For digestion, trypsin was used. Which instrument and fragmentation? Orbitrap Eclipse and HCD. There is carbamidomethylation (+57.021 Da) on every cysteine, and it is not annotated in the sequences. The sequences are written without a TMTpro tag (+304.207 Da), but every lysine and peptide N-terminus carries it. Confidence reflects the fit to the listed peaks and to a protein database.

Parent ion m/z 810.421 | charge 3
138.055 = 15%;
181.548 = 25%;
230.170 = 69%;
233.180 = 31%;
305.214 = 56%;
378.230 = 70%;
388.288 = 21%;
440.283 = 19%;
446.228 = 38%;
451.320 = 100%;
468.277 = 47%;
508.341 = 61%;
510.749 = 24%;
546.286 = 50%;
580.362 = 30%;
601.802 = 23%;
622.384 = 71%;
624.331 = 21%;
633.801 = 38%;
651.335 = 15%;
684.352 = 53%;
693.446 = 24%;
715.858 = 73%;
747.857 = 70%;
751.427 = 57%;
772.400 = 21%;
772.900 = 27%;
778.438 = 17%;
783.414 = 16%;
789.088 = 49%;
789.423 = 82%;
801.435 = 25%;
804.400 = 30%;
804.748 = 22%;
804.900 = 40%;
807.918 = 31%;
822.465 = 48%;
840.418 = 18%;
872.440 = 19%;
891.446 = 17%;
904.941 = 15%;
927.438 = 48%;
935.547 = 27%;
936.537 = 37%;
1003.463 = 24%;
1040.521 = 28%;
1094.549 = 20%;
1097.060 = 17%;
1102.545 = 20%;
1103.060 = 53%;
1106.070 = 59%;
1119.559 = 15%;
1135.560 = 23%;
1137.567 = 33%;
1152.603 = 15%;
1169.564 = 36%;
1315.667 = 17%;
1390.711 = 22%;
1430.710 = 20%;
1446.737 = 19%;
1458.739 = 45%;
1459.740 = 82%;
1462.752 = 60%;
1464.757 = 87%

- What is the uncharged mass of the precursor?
  2428.241 Da, the result of (m/z minus 1.00728) times 3.

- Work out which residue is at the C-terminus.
  K, that is, lysine.

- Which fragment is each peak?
  451.320 [y1 +K], 508.341 [y2 +G], 622.384 [y3 +N], 751.427 [y4 +E], 822.465 [y5 +A], 935.547 [y6 +L], 468.277 [y6^2+], 891.446 [b5], 446.228 [b5^2+], 510.749 [b6^2+ +E], 1119.559 [b7 +V], 633.801 [b8^2+ +M(ox)], 747.857 [b10^2+ +VE], 804.400 [b11^2+ +L], 1003.463 [b6-NH3], 1430.710 [b10-CH4SO], 789.088 [parent-CH4SO^3+], 804.748 [parent-NH3^3+], 305.214 [intact tag], 789.423 [parent-CH4SO^3+ iso1], 804.900 [b11^2+ iso1]

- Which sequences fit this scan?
  EERGDEVM(ox)VELAENGK
Est. probability: 99%

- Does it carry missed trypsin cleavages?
  It contains 1, located after R3.